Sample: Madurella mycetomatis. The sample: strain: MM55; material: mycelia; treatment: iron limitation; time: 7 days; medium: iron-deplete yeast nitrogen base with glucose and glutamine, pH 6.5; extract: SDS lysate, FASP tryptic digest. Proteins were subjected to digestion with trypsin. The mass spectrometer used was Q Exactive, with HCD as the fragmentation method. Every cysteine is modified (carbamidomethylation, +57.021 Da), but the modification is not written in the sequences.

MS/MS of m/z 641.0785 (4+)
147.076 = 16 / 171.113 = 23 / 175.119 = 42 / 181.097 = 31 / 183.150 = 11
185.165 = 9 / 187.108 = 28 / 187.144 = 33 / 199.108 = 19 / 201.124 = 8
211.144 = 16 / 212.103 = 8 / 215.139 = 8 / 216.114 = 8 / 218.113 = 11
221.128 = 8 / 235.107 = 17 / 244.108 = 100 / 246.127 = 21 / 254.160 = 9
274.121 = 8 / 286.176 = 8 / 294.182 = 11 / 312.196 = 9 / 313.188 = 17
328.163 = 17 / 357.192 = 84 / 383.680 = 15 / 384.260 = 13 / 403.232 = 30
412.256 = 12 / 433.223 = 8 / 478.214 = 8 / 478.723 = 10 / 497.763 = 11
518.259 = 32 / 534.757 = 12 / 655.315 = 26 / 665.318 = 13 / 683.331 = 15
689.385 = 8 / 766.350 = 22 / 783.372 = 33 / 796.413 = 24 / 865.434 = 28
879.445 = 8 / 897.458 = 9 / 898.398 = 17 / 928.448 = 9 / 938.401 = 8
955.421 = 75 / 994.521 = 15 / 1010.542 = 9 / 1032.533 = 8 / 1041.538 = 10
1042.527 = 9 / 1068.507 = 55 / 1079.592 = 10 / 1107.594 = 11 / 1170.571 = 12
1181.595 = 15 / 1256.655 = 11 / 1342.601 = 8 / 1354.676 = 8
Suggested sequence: LPTIPRPNMSICILGDQHDIDR
Confidence: very strong
Modified residues: only the fixed ones
Calculated monoisotopic mass: 2560.2890 Da
Intensity explained: 56%
Bonds covered: 12 of 21
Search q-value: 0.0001
Taxon: Madurella mycetomatis
Observed mass: 2560.285 Da
Order not fixed by the main ion series: L1-P2, I4-S10, I11-C12, I20-D21
Fragment annotation: {"171.113": "internal LG", "175.119": "y(1)", "181.097": "internal PT-H2O", "183.150": "a(2)", "187.144": "internal TI-CO", "199.108": "internal PT", "201.124": "internal SI", "211.144": "b(2)", "212.103": "internal PN", "215.139": "internal TI", "246.127": "internal IC-CO", "254.160": "internal PR", "274.121": "internal IC", "294.182": "b(3)-H2O", "312.196": "b(3)", "328.163": "y(5)²⁺", "383.680": "y(6)-NH3²⁺", "403.232": "y(3)", "478.214": "y(8)²⁺", "518.259": "y(4)", "534.757": "y(9)²⁺", "655.315": "y(5)", "683.331": "internal PRPNMS", "766.350": "y(6)-NH3", "783.372": "y(6)", "796.413": "b(21)³⁺", "898.398": "y(7)", "938.401": "y(8)-NH3", "955.421": "y(8)", "1068.507": "y(9)", "1107.594": "b(10)", "1181.595": "y(10)"}